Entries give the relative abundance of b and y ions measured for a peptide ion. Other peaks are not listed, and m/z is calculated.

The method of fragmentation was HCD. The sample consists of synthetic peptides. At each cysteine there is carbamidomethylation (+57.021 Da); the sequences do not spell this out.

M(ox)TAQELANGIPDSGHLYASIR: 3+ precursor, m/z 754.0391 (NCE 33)
(175.12 | 26) "y1"
(249.09 | 25) "b2"
(288.20 | 3) "y2"
(320.13 | 7) "b3"
(375.24 | 5) "y3"
(430.24 | 6) "y7^2+"
(446.27 | 5) "y4"
(448.19 | 4) "b4"
(502.27 | 11) "y9^2+"
(577.23 | 3) "b5"
(608.31 | 39) "y11^2+"
(609.34 | 10) "y5"
(693.36 | 2) "y13^2+"
(722.42 | 10) "y6"
(859.48 | 5) "y7"
(916.50 | 5) "y8"
(932.41 | 2) "b9"
(1003.53 | 17) "y9"
(1045.50 | 3) "b10"
(1118.56 | 4) "y10"
(1215.61 | 100) "y11"
(1385.72 | 4) "y13"

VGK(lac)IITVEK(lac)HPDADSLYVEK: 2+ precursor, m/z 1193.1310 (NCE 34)
(147.11 | 7) "y1"
(157.10 | 2) "b2"
(276.16 | 11) "y2"
(357.21 | 100) "b3"
(375.22 | 10) "y3"
(470.30 | 23) "b4"
(538.29 | 14) "y4"
(583.38 | 6) "b5"
(651.37 | 2) "y5"
(684.43 | 2) "b6"
(738.40 | 10) "y6"
(783.50 | 3) "b7"
(853.43 | 2) "y7"
(867.95 | 1) "b15^2+"
(901.94 | 2) "y15^2+"
(912.54 | 1) "b8"
(924.47 | 6) "y8"
(958.49 | 2) "y16^2+"
(1015.03 | 2) "y17^2+"
(1039.49 | 4) "y9"
(1112.66 | 2) "b9"
(1136.55 | 41) "y10"
(1249.72 | 6) "b10"
(1273.61 | 15) "y11"
(1473.72 | 6) "y12"
(1602.76 | 8) "y13"
(1647.86 | 2) "b14"
(1701.83 | 6) "y14"
(1802.88 | 7) "y15"
(1915.96 | 5) "y16"

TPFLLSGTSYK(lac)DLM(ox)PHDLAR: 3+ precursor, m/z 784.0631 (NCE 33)
(175.12 | 17) "y1"
(199.11 | 19) "b2"
(246.16 | 6) "y2"
(306.17 | 6) "y5^2+"
(346.18 | 40) "b3"
(354.69 | 10) "y6^2+"
(359.24 | 19) "y3"
(428.21 | 3) "y7^2+"
(459.26 | 24) "b4"
(474.27 | 14) "y4"
(484.75 | 1) "y8^2+"
(542.27 | 2) "y9^2+"
(572.34 | 7) "b5"
(611.33 | 6) "y5"
(634.33 | 1) "b11^2+"
(642.32 | 4) "y10^2+"
(659.38 | 2) "b6"
(691.85 | 3) "b12^2+"
(708.38 | 100) "y6"
(716.40 | 2) "b7"
(723.86 | 3) "y11^2+"
(767.37 | 4) "y12^2+"
(817.45 | 2) "b8"
(817.90 | 2) "y13^2+"
(846.41 | 7) "y14^2+"
(855.41 | 16) "y7"
(889.92 | 11) "y15^2+"
(946.46 | 8) "y16^2+"
(968.50 | 10) "y8"
(1003.01 | 3) "y17^2+"
(1067.54 | 2) "b10"
(1076.54 | 3) "y18^2+"
(1083.53 | 21) "y9"
(1267.66 | 1) "b11"
(1283.64 | 10) "y10"
(1382.68 | 14) "b12"
(1446.70 | 5) "y11"
(1533.74 | 4) "y12"
(1691.81 | 1) "y14"
(1778.84 | 2) "y15"

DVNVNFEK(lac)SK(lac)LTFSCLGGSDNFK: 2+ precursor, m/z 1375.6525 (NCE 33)
(147.11 | 8) "y1"
(215.10 | 38) "b2"
(294.18 | 20) "y2"
(329.15 | 100) "b3"
(408.22 | 21) "y3"
(428.21 | 26) "b4"
(523.25 | 15) "y4"
(542.26 | 9) "b5"
(610.28 | 17) "y5"
(667.30 | 25) "y6"
(689.33 | 22) "b6"
(724.33 | 75) "y7"
(818.37 | 9) "b7"
(837.41 | 29) "y8"
(866.91 | 12) "y15^2+"
(1018.48 | 6) "b8"